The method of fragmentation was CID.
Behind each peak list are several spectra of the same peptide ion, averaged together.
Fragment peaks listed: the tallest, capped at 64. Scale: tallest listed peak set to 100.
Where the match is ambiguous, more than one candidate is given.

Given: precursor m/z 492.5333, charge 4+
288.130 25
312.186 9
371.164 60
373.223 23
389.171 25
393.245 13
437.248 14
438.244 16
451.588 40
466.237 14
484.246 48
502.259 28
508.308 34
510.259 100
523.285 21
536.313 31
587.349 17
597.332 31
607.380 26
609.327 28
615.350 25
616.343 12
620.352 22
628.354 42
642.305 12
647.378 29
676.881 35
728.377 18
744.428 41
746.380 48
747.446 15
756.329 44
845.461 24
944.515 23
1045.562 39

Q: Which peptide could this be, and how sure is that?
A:
* WTTLIPPITVVHVPEHK - very strong, 99%

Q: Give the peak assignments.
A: 288.130 -> b(2) | 312.186 -> int(PIT) | 371.164 -> b(3)-H2O | 389.171 -> b(3) | 437.248 -> int(TVVH) | 451.588 -> y(12)+++ | 484.246 -> b(4)-H2O | 502.259 -> b(4) | 508.308 -> int(PPITV) | 510.259 -> y(4) | 523.285 -> y(9)++ | 587.349 -> a(5) | 597.332 -> b(5)-H2O | 607.380 -> int(PPITVV) | 609.327 -> y(5) | 615.350 -> b(5) | 616.343 -> b(5) 13C | 628.354 -> y(11)++ | 647.378 -> int(PITVVH) | 676.881 -> y(12)++ | 728.377 -> y(6)-H2O | 746.380 -> y(6) | 845.461 -> y(7) | 944.515 -> y(8) | 1045.562 -> y(9)

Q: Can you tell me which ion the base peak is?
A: The m/z 510.259 peak is y(4), meaning the last 4 residues (PEHK), charge 1+.

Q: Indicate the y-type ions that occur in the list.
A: y4, y5, y6, y7, y8, y9, y11 and y12.

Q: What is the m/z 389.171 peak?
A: The ion at m/z 389.171 is b(3), corresponding to the first 3 residues (WTT), charge 1+.

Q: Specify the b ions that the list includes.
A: b2, b3, b4 and b5.